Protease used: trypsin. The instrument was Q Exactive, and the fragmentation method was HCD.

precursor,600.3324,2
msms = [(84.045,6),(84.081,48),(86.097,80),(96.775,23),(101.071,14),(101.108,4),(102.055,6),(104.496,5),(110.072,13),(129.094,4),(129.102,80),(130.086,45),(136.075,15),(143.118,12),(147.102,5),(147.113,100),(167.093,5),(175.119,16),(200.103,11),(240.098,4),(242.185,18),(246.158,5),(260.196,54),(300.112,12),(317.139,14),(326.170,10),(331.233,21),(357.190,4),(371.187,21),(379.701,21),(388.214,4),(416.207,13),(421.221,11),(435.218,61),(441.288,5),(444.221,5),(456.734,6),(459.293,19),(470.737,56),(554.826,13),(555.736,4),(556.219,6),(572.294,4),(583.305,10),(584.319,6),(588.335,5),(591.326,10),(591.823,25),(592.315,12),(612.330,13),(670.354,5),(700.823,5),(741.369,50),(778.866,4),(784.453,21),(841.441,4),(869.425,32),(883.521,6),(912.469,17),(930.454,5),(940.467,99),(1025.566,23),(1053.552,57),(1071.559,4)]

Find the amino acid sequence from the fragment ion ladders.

The precursor m/z of 600.3324 at charge 2+ translates to a neutral mass of 1198.650 Da.

In the y series, reading runs from the C-terminus and begins at water plus a proton (19.018):
y1 147.113: +128.095 = K
y2 260.196: +113.083 = L/I
y3 331.233: +71.037 = A
y4 459.293: +128.060 = Q
y5 588.335: +129.042 = E
y7 784.453: +196.118 = possibly P + V
y8 883.521: +99.068 = V
From the last y ion to the intact peptide (MH+): 316.14 = possibly C(+57.02) + R

b fragments, read from the N-terminus, starting with one proton (1.007):
b2 317.139: +316.132 = possibly C(+57.02) + R
b3 416.207: +99.068 = V
b5 612.330: +196.123 = possibly P + V
b6 741.369: +129.039 = E
b7 869.425: +128.056 = Q
b8 940.467: +71.042 = A
b9 1053.552: +113.085 = L/I
MH+ less water exceeds the last b ion by 128.09, corresponding to K

Combined: [gap 316.132]V[gap 196.123]EQALK. These steps give only the mass of each gap. L = Leu or Ile.

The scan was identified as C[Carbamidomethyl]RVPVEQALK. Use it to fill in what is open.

316.132 = C[Carbamidomethyl]R (calculated 316.132)
196.123 = PV (calculated 196.121)
Total: 1198.649 Da calculated, 1198.650 Da from the precursor.

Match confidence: confident, 99%
Marked peaks: 147.113 -> y1, 260.196 -> y2, 331.233 -> y3, 459.293 -> y4, 588.335 -> y5, 784.453 -> y7, 883.521 -> y8, 317.139 -> b2, 416.207 -> b3, 612.330 -> b5, 741.369 -> b6, 371.187 -> b6^2, 869.425 -> b7, 435.218 -> b7^2, 940.467 -> b8, 470.737 -> b8^2, 1053.552 -> b9, 129.102 -> y1-18, 130.086 -> y1-17, 242.185 -> y2-18, 300.112 -> b2-17, 388.214 -> a3, 912.469 -> a8, 591.326 -> precursor-18^2, 591.823 -> precursor-17^2, 200.103 -> int QA, 326.170 -> int PVE, 84.045 -> imm E-18, 84.081 -> imm K-17, 86.097 -> imm L/I, 101.071 -> imm Q, 101.108 -> imm K, 102.055 -> imm E